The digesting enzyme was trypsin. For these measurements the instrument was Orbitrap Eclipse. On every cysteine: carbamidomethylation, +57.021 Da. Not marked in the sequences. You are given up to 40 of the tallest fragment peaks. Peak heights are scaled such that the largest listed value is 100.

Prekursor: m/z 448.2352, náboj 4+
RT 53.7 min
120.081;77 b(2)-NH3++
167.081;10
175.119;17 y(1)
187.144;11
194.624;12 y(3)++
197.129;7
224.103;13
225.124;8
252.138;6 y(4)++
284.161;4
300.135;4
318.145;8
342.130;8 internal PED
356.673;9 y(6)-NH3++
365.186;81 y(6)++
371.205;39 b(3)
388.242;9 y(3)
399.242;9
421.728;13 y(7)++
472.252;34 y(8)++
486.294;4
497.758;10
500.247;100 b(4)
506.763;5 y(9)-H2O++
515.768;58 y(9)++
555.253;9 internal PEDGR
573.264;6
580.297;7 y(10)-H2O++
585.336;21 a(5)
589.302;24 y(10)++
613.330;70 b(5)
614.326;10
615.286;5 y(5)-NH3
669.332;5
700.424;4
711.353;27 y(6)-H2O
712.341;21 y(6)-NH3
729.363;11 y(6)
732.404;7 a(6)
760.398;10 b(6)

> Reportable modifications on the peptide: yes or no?
No.

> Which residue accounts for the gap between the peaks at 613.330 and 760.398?
A difference of 147.068 is observed; it matches phenylalanine (F), residue mass 147.068.

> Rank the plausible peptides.
RVDELFSTIPEDGRR, secure

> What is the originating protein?
NAD(P)-binding domain-containing protein (KIW84_075688, A0A9D4ZZT6, Pisum sativum), residues 343 to 357.

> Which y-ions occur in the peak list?
y1, y3, y4, y6, y7, y8, y9 and y10.

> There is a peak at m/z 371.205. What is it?
You are looking at b(3) at m/z 371.205, which corresponds to the first 3 residues (RVD), charge 1+.

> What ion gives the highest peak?
Identity of m/z 500.247: b(4) - the first 4 residues (RVDE), charge 1+.